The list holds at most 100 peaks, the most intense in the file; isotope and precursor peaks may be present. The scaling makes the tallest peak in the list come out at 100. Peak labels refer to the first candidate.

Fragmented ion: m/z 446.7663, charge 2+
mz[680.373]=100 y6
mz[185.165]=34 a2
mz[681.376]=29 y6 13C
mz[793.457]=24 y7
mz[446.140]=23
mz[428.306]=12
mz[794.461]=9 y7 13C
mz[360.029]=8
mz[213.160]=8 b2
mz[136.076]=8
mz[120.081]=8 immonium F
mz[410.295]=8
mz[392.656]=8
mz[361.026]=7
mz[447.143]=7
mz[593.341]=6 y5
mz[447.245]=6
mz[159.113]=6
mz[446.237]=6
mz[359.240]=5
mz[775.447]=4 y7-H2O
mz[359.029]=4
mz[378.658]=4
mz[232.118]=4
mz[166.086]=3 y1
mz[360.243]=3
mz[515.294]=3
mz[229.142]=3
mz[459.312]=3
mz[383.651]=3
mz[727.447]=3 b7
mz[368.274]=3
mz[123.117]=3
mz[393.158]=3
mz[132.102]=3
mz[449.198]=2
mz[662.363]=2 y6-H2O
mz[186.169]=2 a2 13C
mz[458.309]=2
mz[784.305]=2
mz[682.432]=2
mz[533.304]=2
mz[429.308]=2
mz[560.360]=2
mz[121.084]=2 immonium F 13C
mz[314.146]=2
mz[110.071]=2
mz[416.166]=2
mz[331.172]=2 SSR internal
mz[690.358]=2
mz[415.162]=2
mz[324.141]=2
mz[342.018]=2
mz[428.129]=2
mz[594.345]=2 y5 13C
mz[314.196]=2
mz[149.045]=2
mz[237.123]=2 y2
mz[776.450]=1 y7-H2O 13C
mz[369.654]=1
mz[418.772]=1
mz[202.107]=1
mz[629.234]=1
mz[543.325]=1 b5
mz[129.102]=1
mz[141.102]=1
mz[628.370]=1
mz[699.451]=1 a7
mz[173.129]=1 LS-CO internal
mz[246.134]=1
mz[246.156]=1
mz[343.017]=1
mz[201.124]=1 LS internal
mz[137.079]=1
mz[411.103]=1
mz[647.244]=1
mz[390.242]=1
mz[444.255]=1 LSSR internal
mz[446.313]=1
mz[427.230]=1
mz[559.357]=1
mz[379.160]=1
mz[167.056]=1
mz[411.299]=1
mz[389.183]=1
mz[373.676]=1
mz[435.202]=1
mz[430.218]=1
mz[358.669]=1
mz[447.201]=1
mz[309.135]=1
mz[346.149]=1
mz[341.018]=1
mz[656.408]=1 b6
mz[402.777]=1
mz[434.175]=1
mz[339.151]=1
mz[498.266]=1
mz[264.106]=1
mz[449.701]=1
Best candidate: VLSSRLAF
Assignment confidence: 0.99
Modifications: none
Elemental formula: C41H69N11O11
Theoretical neutral mass: 891.5178 Da
Cleavages seen: 6 of 7
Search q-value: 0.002
From protein: HLA class II histocompatibility antigen, DR beta 3 chain (HLA-DRB3, P79483)
Measured neutral mass: 891.518 Da

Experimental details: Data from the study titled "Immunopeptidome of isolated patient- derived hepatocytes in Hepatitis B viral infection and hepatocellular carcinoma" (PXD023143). Organism: Homo sapiens. Experimental condition: extract: HLA-I bound peptides (immunoprecipitation). Undigested sample; no protease applied. Which instrument and fragmentation? Orbitrap Fusion Lumos and HCD.